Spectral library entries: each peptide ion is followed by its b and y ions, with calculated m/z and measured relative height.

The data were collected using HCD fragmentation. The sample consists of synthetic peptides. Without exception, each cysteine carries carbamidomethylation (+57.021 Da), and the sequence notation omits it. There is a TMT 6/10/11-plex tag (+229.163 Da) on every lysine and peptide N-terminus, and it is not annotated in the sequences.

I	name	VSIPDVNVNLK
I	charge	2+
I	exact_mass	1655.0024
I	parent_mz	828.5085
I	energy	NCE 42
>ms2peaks
416.2707 | 100 "b2"
329.2386 | 57 "b1"
376.2757 | 31 "y1"
529.3547 | 19 "b3"
489.3598 | 12 "y2"
603.4027 | 12 "y3"
741.4344 | 12 "b5"
1127.6622 | 6 "y8"
702.4711 | 4 "y4"
816.5141 | 4 "y5"
915.5825 | 4 "y6"
954.5458 | 4 "b7"
840.5028 | 2 "b6"

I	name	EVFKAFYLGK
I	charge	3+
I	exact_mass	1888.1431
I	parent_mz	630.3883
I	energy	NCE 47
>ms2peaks
376.2757 | 100 "y1"
359.2128 | 68 "b1"
458.2812 | 46 "b2"
433.2972 | 44 "y2"
546.3813 | 22 "y3"
605.3496 | 22 "b3"
709.4446 | 18 "y4"
590.8602 | 15 "b6++"
481.8074 | 14 "b4++"
517.3259 | 14 "b5++"
856.5130 | 10 "y5"
927.5501 | 9 "y6"
672.3918 | 6 "b7++"

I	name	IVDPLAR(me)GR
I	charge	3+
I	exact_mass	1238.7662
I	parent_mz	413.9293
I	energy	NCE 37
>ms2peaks
342.2192 | 100 "y6++"
557.3496 | 39 "b3"
343.2543 | 13 "b1"
442.3227 | 8 "b2"
175.1190 | 4 "y1"
232.1404 | 3 "y2"
473.2943 | 2 "y4"
654.4024 | 2 "b4"
683.4311 | 2 "y6"
237.1508 | 1 "y4++"
293.6928 | 1 "y5++"
449.2669 | 1 "y8++"
586.3784 | 1 "y5"

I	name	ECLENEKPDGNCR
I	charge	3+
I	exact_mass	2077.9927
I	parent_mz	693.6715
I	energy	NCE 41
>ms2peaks
506.2140 | 100 "y4"
718.2937 | 28 "y6"
519.2435 | 24 "b2"
359.2128 | 20 "b1"
761.3701 | 19 "b4"
175.1190 | 17 "y1"
681.3604 | 16 "b7++"
1004.4556 | 15 "b6"
632.3275 | 12 "b3"
875.4130 | 12 "b5"
787.4003 | 11 "b9++"
538.2794 | 8 "y7++"
952.9478 | 7 "b12++"
335.1496 | 5 "y2"
659.8222 | 5 "y9++"
1204.5942 | 5 "y8"
621.2409 | 4 "y5"
860.9009 | 4 "y12++"
872.9324 | 3 "b11++"
449.1925 | 2 "y3"
602.8007 | 2 "y8++"
724.3435 | 2 "y10++"
780.8855 | 2 "y11++"
815.9110 | 2 "b10++"
1075.5516 | 2 "y7"
1318.6371 | 2 "y9"
1447.6797 | 1 "y10"

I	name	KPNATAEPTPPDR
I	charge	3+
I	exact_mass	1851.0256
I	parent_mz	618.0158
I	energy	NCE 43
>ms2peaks
175.1190 | 100 "y1"
682.3519 | 73 "y6"
485.8079 | 68 "b5++"
585.8478 | 65 "b7++"
484.2514 | 55 "y4"
521.3265 | 46 "b6++"
587.4281 | 43 "b1"
399.7655 | 32 "b3++"
435.2841 | 30 "b4++"
1265.6121 | 29 "y12"
294.2177 | 25 "b1++"
387.1987 | 15 "y3"
882.4316 | 14 "y8"
634.3741 | 13 "b8++"
242.6293 | 10 "y4++"
684.8980 | 8 "b9++"
983.4792 | 8 "y9"
585.2991 | 7 "y5"
811.3945 | 6 "y7"
1170.6884 | 6 "b7"
290.1459 | 4 "y2"
798.5238 | 4 "b3"
970.6086 | 4 "b5"
1041.6458 | 4 "b6"
1054.5164 | 4 "y10"
1168.5593 | 4 "y11"
342.7441 | 3 "b2++"
869.5609 | 3 "b4"

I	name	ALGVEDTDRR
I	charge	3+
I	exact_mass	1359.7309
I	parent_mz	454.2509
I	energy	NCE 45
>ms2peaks
471.3128 | 100 "b3"
175.1190 | 99 "y1"
301.2073 | 73 "b1"
166.1137 | 59 "y2++"
414.2914 | 47 "b2"
274.1510 | 28 "y4++"
570.3813 | 12 "b4"
331.2201 | 11 "y2"
223.6271 | 5 "y3++"
791.3642 | 5 "y6"
331.6645 | 4 "y5++"
530.7727 | 3 "y9++"
699.4238 | 3 "b5"
814.4508 | 3 "b6"
474.2307 | 2 "y8++"
396.1858 | 1 "y6++"
446.2470 | 1 "y3"
547.2947 | 1 "y4"

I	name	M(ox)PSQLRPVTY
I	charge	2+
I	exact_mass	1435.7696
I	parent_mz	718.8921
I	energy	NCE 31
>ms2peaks
1060.5786 | 100 "y9"
377.2056 | 29 "b1"
479.2500 | 12 "y4"
479.7707 | 12 "b6++"
628.3552 | 12 "b9++"
689.3490 | 12 "b4"
283.1288 | 6 "y2"
876.4938 | 6 "y7"

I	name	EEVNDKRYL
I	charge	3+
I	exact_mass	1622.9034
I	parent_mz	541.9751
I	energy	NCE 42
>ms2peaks
404.7657 | 100 "y4++"
488.2554 | 54 "b2"
816.3937 | 35 "b5"
359.2128 | 29 "b1"
587.3238 | 28 "b3"
295.1652 | 10 "y2"
633.3562 | 7 "y8++"
701.3668 | 7 "b4"
568.8349 | 6 "y7++"
132.1019 | 4 "y1"
451.2664 | 4 "y3"
462.2792 | 2 "y5++"
519.3007 | 2 "y6++"
808.5242 | 1 "y4"
1037.5941 | 1 "y6"

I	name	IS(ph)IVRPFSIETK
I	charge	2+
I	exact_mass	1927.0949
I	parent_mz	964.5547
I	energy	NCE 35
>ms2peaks
1050.6033 | 100 "y7"
477.3234 | 83 "y2"
376.2757 | 78 "y1"
343.2543 | 48 "b1"
709.9321 | 47 "y10++"
606.3660 | 27 "y3"
603.8558 | 19 "y8++"
1206.7043 | 16 "y8"
653.3900 | 15 "y9++"
806.4821 | 15 "y5"
878.5062 | 15 "b5"
722.4051 | 11 "b4"
1418.8568 | 10 "y10"
719.4501 | 7 "y4"
1305.7728 | 7 "y9"